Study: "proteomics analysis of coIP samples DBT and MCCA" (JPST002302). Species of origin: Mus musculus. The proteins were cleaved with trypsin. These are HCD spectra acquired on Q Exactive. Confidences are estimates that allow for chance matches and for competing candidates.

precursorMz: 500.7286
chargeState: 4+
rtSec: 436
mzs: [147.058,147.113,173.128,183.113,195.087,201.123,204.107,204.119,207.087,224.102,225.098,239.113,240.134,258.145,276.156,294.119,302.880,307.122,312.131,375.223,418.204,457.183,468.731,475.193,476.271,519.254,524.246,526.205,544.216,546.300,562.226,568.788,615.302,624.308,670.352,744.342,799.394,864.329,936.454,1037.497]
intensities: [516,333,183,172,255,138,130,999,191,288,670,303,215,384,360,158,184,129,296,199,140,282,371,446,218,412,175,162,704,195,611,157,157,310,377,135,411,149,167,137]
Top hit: HSSYSC(pam)QVTHEGHTVEK
Reliability: moderate
Observed mass: 1998.885 Da
Peak assignments:
| m/z | ion |
|---|---|
| 544.216 | b5-H2O |
| 225.098 | b2 |
| 562.226 | b5 |
| 475.193 | b4 |
| 519.254 | y9++ |
| 799.394 | y7 |
| 258.145 | y2-H2O |
| 670.352 | y6 |
| 468.731 | y8++ |
| 276.156 | y2 |
| 147.113 | y1 |
| 624.308 | y11-NH3++ |
| 239.113 | internal-TH |
| 312.131 | b3 |
| 457.183 | b4-H2O |
| 195.087 | internal-GH |
| 476.271 | y4 |
| 375.223 | y3 |
| 207.087 | b2-H2O |
| 173.128 | internal-VT-CO |
| 183.113 | internal-VT-H2O |
| 936.454 | y8 |
| 294.119 | b3-H2O |
| 568.788 | y10++ |
| 864.329 | b7 |
| 201.123 | internal-VT |
| 1037.497 | y9 |